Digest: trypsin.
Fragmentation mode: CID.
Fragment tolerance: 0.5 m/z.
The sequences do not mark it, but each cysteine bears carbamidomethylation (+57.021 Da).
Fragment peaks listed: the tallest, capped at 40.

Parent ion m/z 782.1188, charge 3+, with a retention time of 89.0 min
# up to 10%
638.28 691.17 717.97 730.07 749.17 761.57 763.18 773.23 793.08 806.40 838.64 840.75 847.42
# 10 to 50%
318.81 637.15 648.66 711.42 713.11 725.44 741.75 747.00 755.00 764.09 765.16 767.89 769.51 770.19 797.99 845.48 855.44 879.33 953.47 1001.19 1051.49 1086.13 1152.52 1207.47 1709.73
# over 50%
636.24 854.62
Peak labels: 636.24 y6, 318.81 y6++, 749.17 y7, 806.40 y8, 953.47 b10, 1152.52 b12, 713.11 b15++, 797.99 b17++, 854.62 b18++, 769.51 b16++ or b8, 845.48 y17++ or b18-H2O++, 637.15 y6 isotope
Best hit: LATLAALDALAQSQGLGLPPPAVR selected as M+1 - strong, 90%
Elemental formula: C105H179N29O31 | Observed mass: 2343.335 Da (M+1 peak)